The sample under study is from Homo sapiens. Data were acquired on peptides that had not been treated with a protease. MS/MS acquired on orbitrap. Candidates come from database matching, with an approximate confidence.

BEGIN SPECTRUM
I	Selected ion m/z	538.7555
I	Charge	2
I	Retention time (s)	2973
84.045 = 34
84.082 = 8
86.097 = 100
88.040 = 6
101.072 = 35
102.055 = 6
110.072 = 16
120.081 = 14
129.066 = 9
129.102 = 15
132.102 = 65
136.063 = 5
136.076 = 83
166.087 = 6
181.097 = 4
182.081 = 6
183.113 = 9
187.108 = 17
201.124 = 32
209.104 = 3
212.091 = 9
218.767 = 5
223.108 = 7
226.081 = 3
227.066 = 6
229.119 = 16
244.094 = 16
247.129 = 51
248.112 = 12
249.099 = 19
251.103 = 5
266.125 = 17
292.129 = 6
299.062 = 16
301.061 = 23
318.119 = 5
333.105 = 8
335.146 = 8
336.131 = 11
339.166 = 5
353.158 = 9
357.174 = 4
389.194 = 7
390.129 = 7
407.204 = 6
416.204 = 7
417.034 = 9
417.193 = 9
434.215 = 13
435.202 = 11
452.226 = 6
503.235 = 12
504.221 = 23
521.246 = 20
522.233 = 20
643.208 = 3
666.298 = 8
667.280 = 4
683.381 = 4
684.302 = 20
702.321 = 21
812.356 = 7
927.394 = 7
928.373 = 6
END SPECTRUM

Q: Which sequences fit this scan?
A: QHSVSYQDL - 99%

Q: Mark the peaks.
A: imm Q-NH3 84.045 | imm L/I 86.097 | imm D 88.040 | a1 101.072 | imm H 110.072 | y1 132.102 | imm Y 136.076 | SV internal 187.108 | SY-CO internal 223.108 | y2-H2O 229.119 | QD internal 244.094 | y2 247.129 | b2-H2O 248.112 | b2-NH3 249.099 | SY internal 251.103 | b2 266.125 | YQ internal 292.129 | b3-H2O 335.146 | b3-NH3 336.131 | b3 353.158 | y3-H2O 357.174 | b4-H2O 434.215 | b4-NH3 435.202 | b4 452.226 | b5-H2O 521.246 | b5-NH3 522.233 | b6 702.321 | b8-H2O 927.394 | b8-NH3 928.373

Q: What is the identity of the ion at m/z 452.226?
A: The ion observed at m/z 452.226 is b4. It represents the first 4 residues (QHSV), charge 1+.

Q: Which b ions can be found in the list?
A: b2, b3, b4 and b6.

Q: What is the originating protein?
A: Phosphatidate phosphatase LPIN3 (LPIN3, Q9BQK8), residues 459 to 467.

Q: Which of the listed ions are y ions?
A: y1 and y2.